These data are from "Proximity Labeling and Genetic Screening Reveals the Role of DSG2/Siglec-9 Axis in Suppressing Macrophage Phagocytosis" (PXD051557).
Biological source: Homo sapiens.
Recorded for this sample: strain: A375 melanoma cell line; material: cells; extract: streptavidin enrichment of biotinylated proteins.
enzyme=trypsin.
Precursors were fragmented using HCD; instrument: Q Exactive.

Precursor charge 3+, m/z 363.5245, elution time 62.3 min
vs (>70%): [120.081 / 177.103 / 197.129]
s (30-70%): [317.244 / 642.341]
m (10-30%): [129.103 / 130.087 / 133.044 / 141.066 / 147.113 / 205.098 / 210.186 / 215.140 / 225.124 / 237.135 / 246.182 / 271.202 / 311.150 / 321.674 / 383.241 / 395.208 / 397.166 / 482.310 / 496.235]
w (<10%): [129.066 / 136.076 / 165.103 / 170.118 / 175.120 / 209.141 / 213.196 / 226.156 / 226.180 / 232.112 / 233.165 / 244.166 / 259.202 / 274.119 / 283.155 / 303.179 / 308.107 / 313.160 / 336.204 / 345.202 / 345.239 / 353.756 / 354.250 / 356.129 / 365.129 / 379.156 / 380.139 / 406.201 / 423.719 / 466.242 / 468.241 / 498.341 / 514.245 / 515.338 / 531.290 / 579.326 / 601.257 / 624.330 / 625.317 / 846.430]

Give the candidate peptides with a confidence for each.
  ELGFC[Carbamidomethyl]VHVK (0.99)

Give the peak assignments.
immonium F 120.081
y5 642.341
a2 215.140
y3 383.241
int. C[Carbamidomethyl]VH 397.166
y4 482.310
y1 147.113
y1-H2O 129.103
y5(2+) 321.674
immonium C(cam) 133.044
b2-H2O 225.124
y1-NH3 130.087
int. C[Carbamidomethyl]VHV 496.235
y2 246.182
y6(2+) 395.208
y7(2+) 423.719
y5-NH3(2+) 313.160
int. GFC[Carbamidomethyl] 365.129
int. VHV 336.204
y5-NH3 625.317
y7 846.430